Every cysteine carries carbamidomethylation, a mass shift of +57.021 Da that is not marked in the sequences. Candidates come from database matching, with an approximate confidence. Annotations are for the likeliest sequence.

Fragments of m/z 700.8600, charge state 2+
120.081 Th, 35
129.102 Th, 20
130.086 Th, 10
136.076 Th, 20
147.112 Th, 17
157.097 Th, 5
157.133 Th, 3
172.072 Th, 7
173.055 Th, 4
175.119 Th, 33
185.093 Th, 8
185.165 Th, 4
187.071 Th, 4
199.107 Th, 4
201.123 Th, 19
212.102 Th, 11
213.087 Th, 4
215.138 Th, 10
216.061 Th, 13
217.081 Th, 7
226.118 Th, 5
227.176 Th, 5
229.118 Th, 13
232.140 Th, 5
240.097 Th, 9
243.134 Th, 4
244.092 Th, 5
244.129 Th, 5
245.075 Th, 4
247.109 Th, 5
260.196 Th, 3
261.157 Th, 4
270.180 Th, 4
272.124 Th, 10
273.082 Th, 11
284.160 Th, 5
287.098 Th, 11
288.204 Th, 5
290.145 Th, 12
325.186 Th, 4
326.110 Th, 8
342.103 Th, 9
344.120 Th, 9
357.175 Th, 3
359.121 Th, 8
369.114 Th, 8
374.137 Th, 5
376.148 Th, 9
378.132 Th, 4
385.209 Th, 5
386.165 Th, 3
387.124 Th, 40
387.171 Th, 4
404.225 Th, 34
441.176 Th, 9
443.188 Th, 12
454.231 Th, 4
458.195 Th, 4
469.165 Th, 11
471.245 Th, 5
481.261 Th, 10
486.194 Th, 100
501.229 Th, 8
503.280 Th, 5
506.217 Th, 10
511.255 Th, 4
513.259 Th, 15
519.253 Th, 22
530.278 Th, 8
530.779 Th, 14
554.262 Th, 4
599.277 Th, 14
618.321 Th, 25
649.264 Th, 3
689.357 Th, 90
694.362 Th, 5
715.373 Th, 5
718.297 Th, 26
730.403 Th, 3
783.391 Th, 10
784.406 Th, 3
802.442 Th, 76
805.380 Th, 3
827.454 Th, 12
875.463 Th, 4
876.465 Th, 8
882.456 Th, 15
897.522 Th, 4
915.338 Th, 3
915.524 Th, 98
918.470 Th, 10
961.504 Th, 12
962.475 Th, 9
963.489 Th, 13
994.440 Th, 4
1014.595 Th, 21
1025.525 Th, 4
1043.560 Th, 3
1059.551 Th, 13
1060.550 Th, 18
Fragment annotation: 175.119 y1 | 232.140 y2 | 404.225 y4 | 519.253 y5 | 618.321 y6 | 689.357 y7 | 802.442 y8 | 915.524 y9 | 1014.595 y10 | 216.061 b2 | 273.082 b3 | 387.124 b4 | 486.194 b5 | 599.277 b6 | 783.391 b8 | 897.522 y9-H2O | 369.114 b4-H2O | 469.165 b5-NH3 | 458.195 a5 | 172.072 internal GN | 173.055 internal DG | 217.081 internal DT | 227.176 internal LI | 287.098 internal DGN | 386.165 internal DGNV
Candidates:
  [Carbamyl]-GDGNVLIAVDTAGR - 0.99
Mods: carbamylation on the N-terminus; Elemental formula: C57H97N19O22; Mass error: -0.1 ppm; Share of listed intensity explained: 51%; Bond coverage: 11 of 13; Species: Homo sapiens

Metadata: This one is from Homo sapiens. Recorded for this sample: run type: fraction series; strain: HEK293; material: cells; dose: 250 µg peptide; fraction: 01. Protease: trypsin. The spectra were recorded with HCD fragmentation.